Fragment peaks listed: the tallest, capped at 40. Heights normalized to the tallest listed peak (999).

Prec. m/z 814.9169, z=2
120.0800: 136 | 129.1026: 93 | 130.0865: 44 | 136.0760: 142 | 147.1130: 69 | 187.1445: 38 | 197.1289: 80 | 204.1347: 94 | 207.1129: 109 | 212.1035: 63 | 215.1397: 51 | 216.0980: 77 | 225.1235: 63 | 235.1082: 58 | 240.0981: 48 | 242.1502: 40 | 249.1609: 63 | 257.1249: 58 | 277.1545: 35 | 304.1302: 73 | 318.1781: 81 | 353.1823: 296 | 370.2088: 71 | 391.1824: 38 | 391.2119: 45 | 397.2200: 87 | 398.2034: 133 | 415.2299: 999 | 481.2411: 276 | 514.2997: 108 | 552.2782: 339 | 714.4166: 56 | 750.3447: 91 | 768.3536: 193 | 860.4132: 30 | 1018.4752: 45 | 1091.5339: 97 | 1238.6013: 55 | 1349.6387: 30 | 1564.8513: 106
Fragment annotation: immonium F at 120.0800 | y1-H2O at 129.1026 | y1-NH3 at 130.0865 | y1 at 147.1130 | a2 at 197.1289 | y2 at 204.1347 | b2-H2O at 207.1129 | int. PN at 212.1035 | b2 at 225.1235 | int. FS at 235.1082 | int. LQ at 242.1502 | int. QQ at 257.1249 | y3 at 318.1781 | b3 at 353.1823 | int. LQQ at 370.2088 | y4-H2O at 397.2200 | y4-NH3 at 398.2034 | y4 at 415.2299 | b4 at 481.2411 | y5 at 514.2997 | b5 at 552.2782 | y7 at 714.4166 | b7-H2O at 750.3447 | b7 at 768.3536
Best candidate: [Gln->pyro-Glu]-QLQQADTFSLVPNGK (confidence 0.99)
Mods: cyclisation to pyroglutamate on the N-terminus
Theoretical neutral mass: 1627.8206 Da
Share of listed intensity explained: 79%
Source protein: M18 family aminopeptidase (apeB, A0A0B7GVI8)
Position in protein: 35-49
Precursor neutral mass: 1627.819 Da

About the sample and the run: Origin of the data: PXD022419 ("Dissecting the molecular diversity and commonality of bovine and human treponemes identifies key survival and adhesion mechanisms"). The sample: organism: Treponema phagedenis; material: cell pellet. Proteolysis was carried out with trypsin. Which instrument? Q Exactive.